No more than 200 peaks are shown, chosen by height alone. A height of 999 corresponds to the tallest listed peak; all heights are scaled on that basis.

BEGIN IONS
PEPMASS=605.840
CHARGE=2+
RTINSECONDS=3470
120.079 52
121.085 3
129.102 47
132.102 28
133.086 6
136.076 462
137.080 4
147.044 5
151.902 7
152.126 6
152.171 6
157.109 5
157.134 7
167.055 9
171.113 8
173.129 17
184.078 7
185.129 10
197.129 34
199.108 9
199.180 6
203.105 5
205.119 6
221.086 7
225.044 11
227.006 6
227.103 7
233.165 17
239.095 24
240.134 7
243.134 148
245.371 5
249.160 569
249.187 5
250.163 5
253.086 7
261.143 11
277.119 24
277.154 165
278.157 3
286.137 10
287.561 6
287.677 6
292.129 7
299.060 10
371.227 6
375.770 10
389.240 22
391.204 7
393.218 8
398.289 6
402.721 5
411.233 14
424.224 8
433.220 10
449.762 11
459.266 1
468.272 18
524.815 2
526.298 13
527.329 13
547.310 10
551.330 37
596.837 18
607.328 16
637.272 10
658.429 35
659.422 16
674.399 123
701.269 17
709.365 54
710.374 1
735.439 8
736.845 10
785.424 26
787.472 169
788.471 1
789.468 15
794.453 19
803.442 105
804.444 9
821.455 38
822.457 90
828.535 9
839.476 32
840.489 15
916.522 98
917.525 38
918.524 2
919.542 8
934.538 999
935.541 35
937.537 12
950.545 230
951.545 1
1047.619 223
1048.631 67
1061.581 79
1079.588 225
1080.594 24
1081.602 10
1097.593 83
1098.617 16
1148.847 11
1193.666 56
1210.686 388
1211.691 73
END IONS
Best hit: YLFERIKEL (prob. 99%)
Calculated mass: 1209.6758 Da
Matched intensity: 80%
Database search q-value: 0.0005
Protein: Transmembrane protein 209 (TMEM209, Q96SK2)
Neutral mass: 1209.665 Da
Order not shown by the fragments: none
Identified fragments:
* 132.102 = y1 +L
* 261.143 = y2 +E
* 389.240 = y3 +K
* 658.429 = y5 +RI
* 787.472 = y6 +E
* 934.538 = y7 +F
* 1047.619 = y8 +L
* 277.154 = b2 +YL
* 424.224 = b3 +F
* 709.365 = b5 +ER
* 822.457 = b6 +I
* 950.545 = b7 +K
* 1079.588 = b8 +E
* 243.134 = y2-H2O
* 371.227 = y3-H2O
* 916.522 = y7-H2O
* 402.721 = b6-H2O^2+
* 1061.581 = b8-H2O
* 249.160 = a2
* 794.453 = a6
* 596.837 = prec-H2O^2+
* 1210.686 = prec
* 277.119 = FE internal
* 398.289 = RIK internal
* 433.220 = FER internal
* 527.329 = ERIK internal
* 120.079 = imm. F
* 136.076 = imm. Y
* 137.080 = imm. Y isotope
* 250.163 = a2 isotope
* 278.157 = b2 isotope
* 710.374 = b5 isotope
* 788.471 = y6 isotope
* 917.525 = y7-H2O isotope
* 918.524 = y7-H2O 2nd isotope
* 935.541 = y7 isotope
* 951.545 = b7 isotope
* 1048.631 = y8 isotope
* 1080.594 = b8 isotope
* 1081.602 = b8 2nd isotope
* 1211.691 = prec isotope

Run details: Material from Homo sapiens was analysed. Sample conditions: strain: SU-DIPG35; material: cultured cells; health: diffuse intrinsic pontine glioma; medium: tumor stem medium; extract: HLA-A2 peptide pull-down (BB7.2); method: Q Exactive Plus, nanoLC-MS/MS DDA. The peptides under study were measured in the absence of a protease digestion step.